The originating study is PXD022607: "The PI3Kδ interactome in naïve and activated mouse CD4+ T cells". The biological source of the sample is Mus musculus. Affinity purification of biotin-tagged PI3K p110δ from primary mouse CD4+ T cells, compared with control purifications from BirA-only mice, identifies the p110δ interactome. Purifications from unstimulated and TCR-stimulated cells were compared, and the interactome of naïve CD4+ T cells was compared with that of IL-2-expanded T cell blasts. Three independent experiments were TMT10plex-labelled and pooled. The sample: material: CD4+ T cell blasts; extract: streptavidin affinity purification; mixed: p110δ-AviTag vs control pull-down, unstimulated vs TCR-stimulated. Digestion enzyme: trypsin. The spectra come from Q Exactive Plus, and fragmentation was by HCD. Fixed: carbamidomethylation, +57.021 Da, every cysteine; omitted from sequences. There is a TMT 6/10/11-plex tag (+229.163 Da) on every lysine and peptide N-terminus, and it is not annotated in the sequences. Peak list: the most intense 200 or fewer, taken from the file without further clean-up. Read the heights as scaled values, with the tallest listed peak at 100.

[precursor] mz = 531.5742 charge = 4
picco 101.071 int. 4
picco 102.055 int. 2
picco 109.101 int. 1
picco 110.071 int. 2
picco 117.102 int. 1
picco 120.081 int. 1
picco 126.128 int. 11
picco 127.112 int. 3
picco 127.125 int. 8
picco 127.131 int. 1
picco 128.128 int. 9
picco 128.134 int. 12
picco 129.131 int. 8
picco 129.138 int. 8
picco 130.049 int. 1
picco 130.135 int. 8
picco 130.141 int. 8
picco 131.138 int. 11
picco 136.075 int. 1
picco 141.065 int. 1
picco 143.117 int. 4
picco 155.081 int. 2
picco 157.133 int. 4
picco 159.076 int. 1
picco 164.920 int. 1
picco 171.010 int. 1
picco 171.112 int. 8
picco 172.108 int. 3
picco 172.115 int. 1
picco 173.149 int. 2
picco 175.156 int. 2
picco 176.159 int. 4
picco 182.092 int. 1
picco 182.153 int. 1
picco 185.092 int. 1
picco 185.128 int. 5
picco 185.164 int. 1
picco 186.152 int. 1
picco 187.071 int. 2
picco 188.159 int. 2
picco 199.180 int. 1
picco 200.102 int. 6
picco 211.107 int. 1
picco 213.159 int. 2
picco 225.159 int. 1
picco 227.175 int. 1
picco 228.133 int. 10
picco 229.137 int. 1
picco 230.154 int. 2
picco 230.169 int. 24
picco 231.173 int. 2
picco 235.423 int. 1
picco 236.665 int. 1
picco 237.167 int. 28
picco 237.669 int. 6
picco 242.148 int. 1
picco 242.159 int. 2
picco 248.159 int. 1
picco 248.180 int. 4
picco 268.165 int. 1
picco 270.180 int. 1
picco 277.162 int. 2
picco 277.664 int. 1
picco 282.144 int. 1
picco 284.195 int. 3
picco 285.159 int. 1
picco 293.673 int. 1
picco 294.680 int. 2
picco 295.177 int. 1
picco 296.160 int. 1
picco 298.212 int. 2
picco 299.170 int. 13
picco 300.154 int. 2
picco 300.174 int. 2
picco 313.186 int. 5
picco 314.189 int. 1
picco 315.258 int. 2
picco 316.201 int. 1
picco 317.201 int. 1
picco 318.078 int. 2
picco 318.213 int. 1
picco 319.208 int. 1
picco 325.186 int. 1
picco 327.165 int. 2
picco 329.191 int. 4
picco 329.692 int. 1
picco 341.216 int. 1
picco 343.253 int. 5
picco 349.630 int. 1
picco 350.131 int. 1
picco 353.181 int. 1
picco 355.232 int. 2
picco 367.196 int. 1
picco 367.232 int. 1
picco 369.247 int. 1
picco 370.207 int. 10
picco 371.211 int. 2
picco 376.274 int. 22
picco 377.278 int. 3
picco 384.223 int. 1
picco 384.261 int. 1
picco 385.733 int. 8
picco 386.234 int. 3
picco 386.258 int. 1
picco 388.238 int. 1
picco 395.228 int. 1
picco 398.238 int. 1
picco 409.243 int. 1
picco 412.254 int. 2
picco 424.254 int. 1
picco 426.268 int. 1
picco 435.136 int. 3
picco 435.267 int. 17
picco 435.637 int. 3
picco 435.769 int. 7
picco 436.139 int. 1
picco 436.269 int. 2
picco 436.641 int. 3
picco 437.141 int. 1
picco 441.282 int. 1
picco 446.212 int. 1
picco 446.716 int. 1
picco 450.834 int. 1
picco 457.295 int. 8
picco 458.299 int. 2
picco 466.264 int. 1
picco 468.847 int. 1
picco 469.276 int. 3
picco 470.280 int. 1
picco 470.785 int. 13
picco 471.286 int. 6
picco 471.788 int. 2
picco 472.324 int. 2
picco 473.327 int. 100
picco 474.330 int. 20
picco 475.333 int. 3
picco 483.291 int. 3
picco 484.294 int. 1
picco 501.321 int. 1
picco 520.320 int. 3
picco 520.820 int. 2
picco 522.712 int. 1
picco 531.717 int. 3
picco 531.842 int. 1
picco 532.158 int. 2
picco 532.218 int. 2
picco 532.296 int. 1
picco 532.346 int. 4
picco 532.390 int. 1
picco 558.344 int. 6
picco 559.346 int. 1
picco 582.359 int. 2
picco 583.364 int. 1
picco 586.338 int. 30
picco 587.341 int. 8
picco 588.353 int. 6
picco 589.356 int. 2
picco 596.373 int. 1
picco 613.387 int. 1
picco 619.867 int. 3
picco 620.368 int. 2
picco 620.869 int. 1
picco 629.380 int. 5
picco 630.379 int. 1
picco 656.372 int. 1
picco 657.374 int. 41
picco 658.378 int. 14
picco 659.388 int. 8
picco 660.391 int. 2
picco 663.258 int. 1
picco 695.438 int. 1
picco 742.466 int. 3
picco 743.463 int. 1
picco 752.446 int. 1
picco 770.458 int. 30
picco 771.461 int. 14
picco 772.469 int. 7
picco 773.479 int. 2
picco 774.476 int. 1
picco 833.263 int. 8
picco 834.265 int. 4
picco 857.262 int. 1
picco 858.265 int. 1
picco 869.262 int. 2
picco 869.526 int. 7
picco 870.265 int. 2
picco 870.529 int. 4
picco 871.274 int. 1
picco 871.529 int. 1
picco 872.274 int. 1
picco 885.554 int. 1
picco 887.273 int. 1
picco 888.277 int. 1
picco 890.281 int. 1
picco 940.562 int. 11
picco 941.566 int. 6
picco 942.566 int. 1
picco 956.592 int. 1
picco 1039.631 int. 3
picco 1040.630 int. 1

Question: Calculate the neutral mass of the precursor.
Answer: 2122.268 Da, obtained as 4 × (m/z − 1.00728).

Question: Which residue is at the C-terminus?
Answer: Lysine, i.e. K.

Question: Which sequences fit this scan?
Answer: {"INEAIVAVQAIIADPK": "near certain"}

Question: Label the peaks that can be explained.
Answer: Q immonium at 101.071, E immonium at 102.055, tag reporter at 126.128, tag reporter at 127.125, tag reporter at 127.131, tag reporter at 128.128, tag reporter at 128.134, tag reporter at 129.131, tag reporter at 129.138, tag reporter at 130.135, tag reporter at 130.141, tag reporter at 131.138, VA-CO internal at 143.117, AI-CO internal at 157.133, AD-CO internal at 159.076, VA internal at 171.112, QA-CO internal at 172.108, VA internal iso1 at 172.115, AI internal at 185.128, IV-CO internal at 185.164, AD internal at 187.071, II-CO internal at 199.180, QA internal at 200.102, IV internal at 213.159, II internal at 227.175, VQ internal at 228.133, VQ internal iso1 at 229.137, tag ion at 230.169, tag ion iso1 at 231.173, y2²⁺ at 237.167, y2²⁺ iso1 at 237.669, VAV internal at 270.180, AIV internal at 284.195, y3²⁺ at 294.680, AII internal at 298.212, AVQ internal at 299.170, IAD internal at 300.154, AVQ internal iso1 at 300.174, QAI internal at 313.186, QAI internal iso1 at 314.189, a1 at 315.258, b1 at 343.253, AIVA internal at 355.232, AIIA internal at 369.247, AVQA internal at 370.207, AVQA internal iso1 at 371.211, y1 at 376.274, y1 iso1 at 377.278, VAVQ internal at 398.238, VQAI internal at 412.254, QAII internal at 426.268, b2 at 457.295, b2 iso1 at 458.299, y2 at 473.327, y2 iso1 at 474.330, y2 iso2 at 475.333, a3 at 558.344, a3 iso1 at 559.346, b3 at 586.338, b3 iso1 at 587.341, y3 at 588.353, y3 iso1 at 589.356, a4 at 629.380, a4 iso1 at 630.379, b4 at 657.374, b4 iso1 at 658.378, a5 at 742.466, a5 iso1 at 743.463, b5-H2O at 752.446, b5 at 770.458, b5 iso1 at 771.461, b5 iso2 at 772.469, b5 iso3 at 773.479, b6 at 869.526, b6 iso1 at 870.529, b6 iso2 at 871.529, y6 at 885.554, b7 at 940.562, b7 iso1 at 941.566, b7 iso2 at 942.566, y7 at 956.592, b8 at 1039.631, b8 iso1 at 1040.630

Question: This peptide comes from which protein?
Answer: RNA transcription, translation and transport factor protein (RTRAF, Q9CQE8), residues 219 to 234.